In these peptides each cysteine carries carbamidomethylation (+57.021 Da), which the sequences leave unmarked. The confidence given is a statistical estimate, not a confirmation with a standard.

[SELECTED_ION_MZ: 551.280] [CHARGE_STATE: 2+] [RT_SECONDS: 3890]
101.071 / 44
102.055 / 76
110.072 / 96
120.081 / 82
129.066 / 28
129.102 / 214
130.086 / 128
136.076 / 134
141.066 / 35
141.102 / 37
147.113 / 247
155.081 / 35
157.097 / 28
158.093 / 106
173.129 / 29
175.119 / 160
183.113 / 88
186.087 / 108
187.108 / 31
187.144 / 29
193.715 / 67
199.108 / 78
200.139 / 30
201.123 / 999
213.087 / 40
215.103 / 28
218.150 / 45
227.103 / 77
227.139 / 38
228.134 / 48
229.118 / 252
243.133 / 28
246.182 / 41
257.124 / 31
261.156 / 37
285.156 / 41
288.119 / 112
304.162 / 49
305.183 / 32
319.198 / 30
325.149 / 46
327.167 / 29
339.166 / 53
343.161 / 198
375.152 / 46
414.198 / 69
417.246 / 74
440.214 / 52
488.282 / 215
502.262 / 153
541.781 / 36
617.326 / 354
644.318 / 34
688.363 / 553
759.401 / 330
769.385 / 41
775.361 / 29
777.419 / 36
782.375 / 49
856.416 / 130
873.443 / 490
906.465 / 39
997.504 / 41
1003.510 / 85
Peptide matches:
1. DLNAAEALQ(deam)R, 99%
Modified residues: deamidation on Q9
Elemental formula: C45H76N14O18
Calculated mass: 1100.5462 Da
Bonds covered: 8 of 9
Observed mass: 1100.545 Da
Peaks accounted for:
102.055: Imm-E
158.093: y1-NH3
175.119: y1
186.087: internal NA
200.139: internal LN-CO
201.123: a2
228.134: internal LN
229.118: b2
243.133: internal LQ(deam)
257.124: internal NAA
304.162: y2
325.149: b3-H2O
343.161: b3
414.198: b4
417.246: y3
488.282: y4
617.326: y5
688.363: y6
759.401: y7
856.416: y8-NH3
873.443: y8

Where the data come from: Species sampled: Homo sapiens. Experimental condition: material: saliva; clinical group: healthy; fraction: 7. Digestion of the proteins employed trypsin. MS2 fragmentation method: HCD.